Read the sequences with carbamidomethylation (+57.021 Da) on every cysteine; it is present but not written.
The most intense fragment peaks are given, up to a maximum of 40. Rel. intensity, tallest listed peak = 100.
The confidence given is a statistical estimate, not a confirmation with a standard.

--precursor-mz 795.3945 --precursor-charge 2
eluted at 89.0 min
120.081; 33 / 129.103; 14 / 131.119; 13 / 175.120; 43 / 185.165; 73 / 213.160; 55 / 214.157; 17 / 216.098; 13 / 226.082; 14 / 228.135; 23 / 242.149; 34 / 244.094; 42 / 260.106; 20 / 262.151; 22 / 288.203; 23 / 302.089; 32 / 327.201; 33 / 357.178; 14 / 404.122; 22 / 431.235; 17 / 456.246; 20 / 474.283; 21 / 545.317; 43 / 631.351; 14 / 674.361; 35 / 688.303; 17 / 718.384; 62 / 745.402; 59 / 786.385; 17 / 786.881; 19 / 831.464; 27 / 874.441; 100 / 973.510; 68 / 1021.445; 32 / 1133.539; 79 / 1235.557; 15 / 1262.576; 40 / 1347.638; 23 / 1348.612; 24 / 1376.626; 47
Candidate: VLNECVEAEAWLR isolated at M+1 (fairly high, 90%) or QLLDVFWSSHDSR (very low, 5%)
Different peptides fit this precursor.
Modifications: only the fixed ones; Formula: C69H109N19O22S; Intensity explained: 70%; Backbone bonds with an ion: 11 of 12
Peak assignments (top candidate): 175.120: y1 | 185.165: a2 | 213.160: b2 | 216.098: internal NE-CO | 226.082: internal NE-H2O | 228.135: internal LN | 244.094: internal NE | 260.106: internal CV | 288.203: y2 | 327.201: b3 | 357.178: internal LNE | 404.122: internal NEC | 456.246: b4 | 474.283: y3 | 545.317: y4 | 674.361: y5 | 745.402: y6 | 786.385: prec-NH3^2 | 786.881: prec-NH3^2 iso1 | 874.441: y7 | 973.510: y8 | 1133.539: y9 | 1262.576: y10 | 1376.626: y11

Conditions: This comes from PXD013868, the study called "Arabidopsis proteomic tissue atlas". Sampled organism(s): Arabidopsis thaliana. Recorded for this sample: strain: Columbia-0; genotype: wild type. The enzyme used for digestion was trypsin. Run on Q Exactive HF, fragmented with HCD.